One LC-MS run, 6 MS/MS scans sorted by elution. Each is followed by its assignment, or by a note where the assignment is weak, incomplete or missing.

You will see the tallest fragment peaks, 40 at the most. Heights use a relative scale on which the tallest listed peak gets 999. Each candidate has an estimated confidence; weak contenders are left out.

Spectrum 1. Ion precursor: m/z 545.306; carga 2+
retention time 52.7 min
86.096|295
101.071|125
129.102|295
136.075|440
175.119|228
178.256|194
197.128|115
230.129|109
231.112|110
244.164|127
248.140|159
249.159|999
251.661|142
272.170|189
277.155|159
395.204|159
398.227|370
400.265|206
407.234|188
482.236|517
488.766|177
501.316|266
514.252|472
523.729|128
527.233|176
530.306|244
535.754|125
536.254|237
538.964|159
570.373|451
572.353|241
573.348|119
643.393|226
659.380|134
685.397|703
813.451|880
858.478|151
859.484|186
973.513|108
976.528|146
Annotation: 244.164 [y2], 400.265 [y3], 570.373 [y5], 685.397 [y6], 813.451 [y7], 407.234 [y7^2], 976.528 [y8], 488.766 [y8^2], 277.155 [b2], 129.102 [y1-H2O], 249.159 [a2], 86.096 [immonium L/I], 101.071 [immonium Q], 136.075 [immonium Y]
Best candidate: LYQN[Deamidated]GIRPK (confidence 99%)
PTMs: deamidation on N4 | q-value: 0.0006 | Residues the ladder does not order: G5-I6, P8-K9

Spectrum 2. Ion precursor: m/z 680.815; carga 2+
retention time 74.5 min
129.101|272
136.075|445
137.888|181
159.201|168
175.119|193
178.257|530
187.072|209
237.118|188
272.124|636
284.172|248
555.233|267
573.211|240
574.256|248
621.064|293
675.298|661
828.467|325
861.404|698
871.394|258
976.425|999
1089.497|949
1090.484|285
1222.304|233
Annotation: 574.256 [y5], 675.298 [y6], 861.404 [y8], 976.425 [y9], 1089.497 [y10], 272.124 [b3], 129.101 [y1-H2O]
Best candidate: DGVLDSVTD[Dehydrated]QDSK (confidence 10%); or DGVLDSVTDQD[Dehydrated]SK (confidence 10%); or DGVLDSVTDQDS[Dehydrated]K (confidence 10%)

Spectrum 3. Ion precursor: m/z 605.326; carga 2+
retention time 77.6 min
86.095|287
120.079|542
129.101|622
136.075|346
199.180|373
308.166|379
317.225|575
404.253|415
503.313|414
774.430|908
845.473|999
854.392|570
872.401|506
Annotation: 404.253 [y3], 503.313 [y4], 774.430 [y7], 845.473 [y8], 129.101 [y1-H2O]
Best candidate: KM[Oxidation]SAAEAVKEK at M+2 (confidence 50%)

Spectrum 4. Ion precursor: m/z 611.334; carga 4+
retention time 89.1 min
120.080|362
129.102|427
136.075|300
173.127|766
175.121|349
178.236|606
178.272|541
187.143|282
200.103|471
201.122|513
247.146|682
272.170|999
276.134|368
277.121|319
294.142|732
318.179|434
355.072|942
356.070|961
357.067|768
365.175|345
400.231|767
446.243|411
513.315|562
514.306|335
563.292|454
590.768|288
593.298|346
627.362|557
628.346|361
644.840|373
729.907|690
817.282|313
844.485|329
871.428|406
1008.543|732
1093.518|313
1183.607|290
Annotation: 175.121 [y1], 272.170 [y2], 400.231 [y3], 513.315 [y4], 627.362 [y5], 871.428 [y7], 201.122 [b2], 729.907 [b15^2], 173.127 [a2]
Best candidate: SLSLIAAHSHITGLGLDENLQPR (confidence 90%)
PTMs: none | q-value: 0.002 | Residues the ladder does not order: S1-L2, S3-G15, D17-E18

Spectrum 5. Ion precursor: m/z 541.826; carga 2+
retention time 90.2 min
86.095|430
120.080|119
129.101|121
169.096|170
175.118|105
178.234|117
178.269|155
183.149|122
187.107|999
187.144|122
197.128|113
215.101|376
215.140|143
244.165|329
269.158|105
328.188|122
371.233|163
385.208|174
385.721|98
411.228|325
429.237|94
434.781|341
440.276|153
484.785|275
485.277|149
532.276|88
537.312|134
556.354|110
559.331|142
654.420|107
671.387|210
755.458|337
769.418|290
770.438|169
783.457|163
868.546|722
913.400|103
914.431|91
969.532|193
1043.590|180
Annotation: 244.165 [y2], 654.420 [y6], 755.458 [y7], 868.546 [y8], 434.781 [y8^2], 215.101 [b2], 328.188 [b3], 429.237 [b4], 129.101 [y1-H2O], 411.228 [b4-H2O], 187.107 [a2], 187.144 [internal-LT-CO], 197.128 [internal-IT[Dehydrated]], 215.140 [internal-LT], 86.095 [immonium L/I]
Best candidate: DVLTIT[Dehydrated]LTPK (confidence 20%); or DVLTITLT[Dehydrated]PK (confidence 20%)

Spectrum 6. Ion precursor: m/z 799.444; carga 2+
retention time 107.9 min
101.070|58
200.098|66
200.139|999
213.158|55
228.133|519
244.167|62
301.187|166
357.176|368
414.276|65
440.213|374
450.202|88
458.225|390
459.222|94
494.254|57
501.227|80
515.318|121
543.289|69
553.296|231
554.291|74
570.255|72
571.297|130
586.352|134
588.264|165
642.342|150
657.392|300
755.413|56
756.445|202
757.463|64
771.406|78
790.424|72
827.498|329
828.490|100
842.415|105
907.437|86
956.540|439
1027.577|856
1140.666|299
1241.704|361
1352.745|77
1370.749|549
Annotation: 515.318 [y5], 1027.577 [y10], 1140.666 [y11], 1241.704 [y12], 1370.749 [y13], 228.133 [b2], 357.176 [b3], 458.225 [b4], 1352.745 [y13-H2O], 440.213 [b4-H2O], 553.296 [b5-H2O], 200.139 [a2]
Best candidate: LNQ[Deamidated]TITEGPKAVPTK (confidence 35%); or LQN[Deamidated]TITEGPKAVPTK (confidence 10%)

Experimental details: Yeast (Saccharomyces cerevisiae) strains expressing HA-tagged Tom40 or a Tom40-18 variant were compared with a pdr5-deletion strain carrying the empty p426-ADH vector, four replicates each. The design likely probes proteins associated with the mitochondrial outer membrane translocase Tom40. The peptides result from digestion with trypsin. Fragmentation type: HCD.